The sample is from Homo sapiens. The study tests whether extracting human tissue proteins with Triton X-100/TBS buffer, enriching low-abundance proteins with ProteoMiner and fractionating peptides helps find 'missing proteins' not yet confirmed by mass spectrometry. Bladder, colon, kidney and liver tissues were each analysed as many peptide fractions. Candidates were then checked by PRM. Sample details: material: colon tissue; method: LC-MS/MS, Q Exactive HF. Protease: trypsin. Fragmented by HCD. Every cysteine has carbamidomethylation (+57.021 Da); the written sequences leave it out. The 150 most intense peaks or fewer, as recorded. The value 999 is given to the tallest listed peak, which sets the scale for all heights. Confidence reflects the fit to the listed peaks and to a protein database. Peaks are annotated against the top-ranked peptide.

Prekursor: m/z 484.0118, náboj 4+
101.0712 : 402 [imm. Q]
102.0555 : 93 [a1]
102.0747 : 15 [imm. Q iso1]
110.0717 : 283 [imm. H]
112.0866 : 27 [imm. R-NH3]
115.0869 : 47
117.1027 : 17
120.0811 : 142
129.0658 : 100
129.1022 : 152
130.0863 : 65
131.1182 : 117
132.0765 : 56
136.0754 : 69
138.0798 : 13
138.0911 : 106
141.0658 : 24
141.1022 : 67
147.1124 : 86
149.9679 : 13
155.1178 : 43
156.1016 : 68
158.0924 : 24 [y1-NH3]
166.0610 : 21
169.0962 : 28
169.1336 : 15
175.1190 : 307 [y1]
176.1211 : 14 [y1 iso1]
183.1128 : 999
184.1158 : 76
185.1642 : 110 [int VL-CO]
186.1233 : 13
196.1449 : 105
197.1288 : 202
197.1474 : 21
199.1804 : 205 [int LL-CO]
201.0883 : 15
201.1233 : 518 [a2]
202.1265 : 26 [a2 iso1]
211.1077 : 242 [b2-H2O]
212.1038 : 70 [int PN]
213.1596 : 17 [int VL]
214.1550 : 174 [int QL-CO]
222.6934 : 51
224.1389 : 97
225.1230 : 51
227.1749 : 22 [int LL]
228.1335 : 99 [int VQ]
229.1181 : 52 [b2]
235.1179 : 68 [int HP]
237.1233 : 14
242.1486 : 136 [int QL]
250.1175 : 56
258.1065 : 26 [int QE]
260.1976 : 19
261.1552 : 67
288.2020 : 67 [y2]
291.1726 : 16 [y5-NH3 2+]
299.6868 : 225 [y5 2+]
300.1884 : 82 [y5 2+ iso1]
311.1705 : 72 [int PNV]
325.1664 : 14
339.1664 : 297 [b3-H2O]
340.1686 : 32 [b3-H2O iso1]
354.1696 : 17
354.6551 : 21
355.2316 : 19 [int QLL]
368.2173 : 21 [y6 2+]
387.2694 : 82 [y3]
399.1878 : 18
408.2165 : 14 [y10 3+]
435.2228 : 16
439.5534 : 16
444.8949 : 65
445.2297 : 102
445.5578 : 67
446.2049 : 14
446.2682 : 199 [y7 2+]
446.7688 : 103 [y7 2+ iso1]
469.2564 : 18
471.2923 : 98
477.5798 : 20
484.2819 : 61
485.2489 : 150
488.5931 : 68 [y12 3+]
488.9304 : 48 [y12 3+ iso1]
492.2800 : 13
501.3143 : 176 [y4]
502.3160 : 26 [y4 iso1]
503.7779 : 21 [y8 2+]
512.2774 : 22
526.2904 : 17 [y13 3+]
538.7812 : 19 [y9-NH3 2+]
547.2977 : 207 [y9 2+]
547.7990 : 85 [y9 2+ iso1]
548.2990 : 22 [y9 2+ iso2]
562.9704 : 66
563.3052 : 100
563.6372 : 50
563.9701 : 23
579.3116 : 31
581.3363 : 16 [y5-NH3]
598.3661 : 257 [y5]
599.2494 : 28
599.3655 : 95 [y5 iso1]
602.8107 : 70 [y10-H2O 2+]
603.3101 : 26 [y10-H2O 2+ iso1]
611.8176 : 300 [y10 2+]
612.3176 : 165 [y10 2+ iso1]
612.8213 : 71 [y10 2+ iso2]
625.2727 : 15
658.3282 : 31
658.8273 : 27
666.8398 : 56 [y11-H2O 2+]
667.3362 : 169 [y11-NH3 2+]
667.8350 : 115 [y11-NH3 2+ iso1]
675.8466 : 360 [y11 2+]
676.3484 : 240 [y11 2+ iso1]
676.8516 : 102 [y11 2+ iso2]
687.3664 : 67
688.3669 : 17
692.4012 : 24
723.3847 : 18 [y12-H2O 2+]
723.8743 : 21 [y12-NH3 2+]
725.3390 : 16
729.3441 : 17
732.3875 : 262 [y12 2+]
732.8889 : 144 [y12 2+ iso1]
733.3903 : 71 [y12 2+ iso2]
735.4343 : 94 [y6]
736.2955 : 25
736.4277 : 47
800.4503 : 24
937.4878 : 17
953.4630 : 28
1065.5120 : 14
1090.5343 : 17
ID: EVQLLQESDRHPNVLR (0.99)
Mass error: +0.2 ppm
Share of listed intensity explained: 63%
Bonds covered: 14 of 15
Observed mass: 1932.018 Da